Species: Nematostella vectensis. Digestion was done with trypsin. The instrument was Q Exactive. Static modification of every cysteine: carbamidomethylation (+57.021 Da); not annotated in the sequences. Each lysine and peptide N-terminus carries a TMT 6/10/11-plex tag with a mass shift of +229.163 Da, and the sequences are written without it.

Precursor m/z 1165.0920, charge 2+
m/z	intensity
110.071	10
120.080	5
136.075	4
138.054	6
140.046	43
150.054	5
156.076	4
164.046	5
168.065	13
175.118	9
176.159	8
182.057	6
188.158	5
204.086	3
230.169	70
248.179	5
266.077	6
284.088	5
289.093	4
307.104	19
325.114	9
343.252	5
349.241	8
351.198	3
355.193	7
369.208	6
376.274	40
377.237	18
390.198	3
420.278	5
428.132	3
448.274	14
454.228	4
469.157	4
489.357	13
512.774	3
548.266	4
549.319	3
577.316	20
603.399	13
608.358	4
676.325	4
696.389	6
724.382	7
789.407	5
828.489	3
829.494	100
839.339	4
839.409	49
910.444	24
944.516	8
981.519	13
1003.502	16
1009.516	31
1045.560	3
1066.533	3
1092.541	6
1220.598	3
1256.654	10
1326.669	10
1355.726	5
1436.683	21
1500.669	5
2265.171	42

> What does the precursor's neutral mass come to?
Subtract 1.00728 from the m/z and multiply the result by 2: 2328.169 Da.

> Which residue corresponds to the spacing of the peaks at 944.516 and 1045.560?
The distance between the peaks is 101.044, which fits the residue mass of threonine (T), 101.048.

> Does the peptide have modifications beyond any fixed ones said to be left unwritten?
Yes, report oxidation on M8.

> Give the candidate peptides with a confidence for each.
FAEFDAVM[Oxidation]QTDPENLK (99%)

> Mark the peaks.
| m/z | ion |
|---|---|
| 829.494 | y(5) |
| 230.169 | cleaved tag |
| 839.409 | b(5) |
| 376.274 | y(1) |
| 1009.516 | b(7) |
| 910.444 | b(6) |
| 1436.683 | b(11)-CH4SO |
| 577.316 | b(3) |
| 377.237 | b(1) |
| 448.274 | b(2) |
| 981.519 | a(7) |
| 489.357 | y(2) |
| 603.399 | y(3) |
| 1256.654 | y(9)-CH4SO |
| 944.516 | y(6) |
| 349.241 | a(1) |
| 724.382 | b(4) |
| 696.389 | a(4) |
| 420.278 | a(2) |
| 1355.726 | y(10)-CH4SO |
| 120.080 | F immonium |
| 1500.669 | b(11) |
| 454.228 | internal PENL |
| 549.319 | a(3) |
| 1045.560 | y(7) |

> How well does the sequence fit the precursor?
The calculated value is m/z 1165.0929, and the resulting error is -0.8 ppm.

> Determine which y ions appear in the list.
y1, y2, y3, y5, y6 and y7.

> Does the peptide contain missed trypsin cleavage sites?
Missed sites: 0.

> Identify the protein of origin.
Uncharacterized protein (NEMVEDRAFT_v1g171362, A7SJR5), residues 743 to 758.